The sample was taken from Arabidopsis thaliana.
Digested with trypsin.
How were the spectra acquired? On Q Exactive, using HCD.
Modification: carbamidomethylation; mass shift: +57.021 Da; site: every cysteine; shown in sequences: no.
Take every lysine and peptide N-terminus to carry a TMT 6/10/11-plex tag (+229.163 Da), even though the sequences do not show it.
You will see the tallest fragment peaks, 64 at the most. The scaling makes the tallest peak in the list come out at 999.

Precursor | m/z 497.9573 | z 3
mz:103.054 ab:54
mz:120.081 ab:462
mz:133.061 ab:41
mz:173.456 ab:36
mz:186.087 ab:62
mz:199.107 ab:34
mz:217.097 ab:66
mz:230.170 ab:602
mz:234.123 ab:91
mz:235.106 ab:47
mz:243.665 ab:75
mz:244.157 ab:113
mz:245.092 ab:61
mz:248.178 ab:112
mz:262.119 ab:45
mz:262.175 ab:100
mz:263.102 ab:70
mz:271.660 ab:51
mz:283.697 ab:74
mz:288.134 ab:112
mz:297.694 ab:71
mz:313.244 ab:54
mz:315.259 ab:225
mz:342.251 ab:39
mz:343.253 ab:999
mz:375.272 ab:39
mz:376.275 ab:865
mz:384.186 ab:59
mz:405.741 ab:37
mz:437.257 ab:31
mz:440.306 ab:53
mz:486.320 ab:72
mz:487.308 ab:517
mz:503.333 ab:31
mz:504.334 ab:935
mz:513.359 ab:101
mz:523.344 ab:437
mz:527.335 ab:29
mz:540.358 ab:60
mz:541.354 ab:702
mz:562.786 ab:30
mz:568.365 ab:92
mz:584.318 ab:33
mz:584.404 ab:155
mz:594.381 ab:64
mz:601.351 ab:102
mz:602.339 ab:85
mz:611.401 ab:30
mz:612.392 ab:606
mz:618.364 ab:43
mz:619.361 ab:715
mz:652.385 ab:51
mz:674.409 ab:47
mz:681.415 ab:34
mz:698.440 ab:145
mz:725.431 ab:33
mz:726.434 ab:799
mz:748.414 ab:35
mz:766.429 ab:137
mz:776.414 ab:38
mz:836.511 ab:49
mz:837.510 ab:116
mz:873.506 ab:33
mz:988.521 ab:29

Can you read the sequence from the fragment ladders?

The uncharged mass of the precursor at m/z 497.9573 (3+) is 1490.850 Da.

y ladder (C-terminus first), start = water + proton (19.018):
y1 376.275: +357.257 = K(+229.16)
y2 504.334: +128.059 = Q
y3 619.361: +115.027 = D
y4 766.429: +147.068 = F
What remains between the final y ion and the whole peptide (MH+)? 725.43 = a gap, left open

The b-ion series, read from the N-terminus, with a start of 1.007 (one proton):
b1 343.253: +342.246 = L/I with the terminal +229.16
b2 440.306: +97.053 = P
b3 541.354: +101.048 = T
b4 612.392: +71.038 = A
b5 726.434: +114.042 = N
b6 873.506: +147.072 = F
b7 988.521: +115.015 = D
Step from the final b ion to the whole peptide (MH+ - H2O): 485.33 = a gap consistent with K(+229.16) + Q

We match the spectrum to LPTANFDQK, calculated mass 1490.850 Da. Telling L from I takes more than these masses.

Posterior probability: 0.99
What each peak is: 120.08 (imm F), 186.09 (internal-AN), 199.11 (internal-PT), 230.17 (tag ion), 234.12 (internal-NF-CO), 235.11 (internal-FD-CO), 244.16 (y(2)-NH3(2+)), 262.12 (internal-NF), 263.10 (internal-FD), 315.26 (a(1)), 343.25 (b(1)), 376.28 (y(1)), 384.19 (internal-PTAN), 440.31 (b(2)), 486.32 (y(2)-H2O), 487.31 (y(2)-NH3), 504.33 (y(2)), 513.36 (a(3)), 523.34 (b(3)-H2O), 541.35 (b(3)), 594.38 (b(4)-H2O), 601.35 (y(3)-H2O), 602.34 (y(3)-NH3), 612.39 (b(4)), 619.36 (y(3)), 698.44 (a(5)), 726.43 (b(5)), 748.41 (y(4)-H2O), 766.43 (y(4)), 873.51 (b(6)), 988.52 (b(7))